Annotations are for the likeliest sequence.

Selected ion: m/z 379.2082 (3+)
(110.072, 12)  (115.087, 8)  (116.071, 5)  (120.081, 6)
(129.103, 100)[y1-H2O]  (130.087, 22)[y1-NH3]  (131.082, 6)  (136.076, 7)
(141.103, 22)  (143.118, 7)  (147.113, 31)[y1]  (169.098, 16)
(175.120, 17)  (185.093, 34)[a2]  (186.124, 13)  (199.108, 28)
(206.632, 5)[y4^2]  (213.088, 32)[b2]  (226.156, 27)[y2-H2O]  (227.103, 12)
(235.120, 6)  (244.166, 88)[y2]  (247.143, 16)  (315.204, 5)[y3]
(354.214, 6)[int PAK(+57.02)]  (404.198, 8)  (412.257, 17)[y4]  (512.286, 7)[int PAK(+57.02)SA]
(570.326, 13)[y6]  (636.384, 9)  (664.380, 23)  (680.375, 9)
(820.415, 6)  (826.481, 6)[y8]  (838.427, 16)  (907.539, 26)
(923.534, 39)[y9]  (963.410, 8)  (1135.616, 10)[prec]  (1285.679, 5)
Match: PDPAK(+57.02)SAPAPK 0.75 or none of these 0.25

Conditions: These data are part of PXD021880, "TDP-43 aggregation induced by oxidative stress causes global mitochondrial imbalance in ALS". The origin of the sample is Mus musculus. The peptides come from proteins digested with trypsin. The instrument was Q Exactive HF. The software merged each recognised isotope cluster into one peak at charge 1.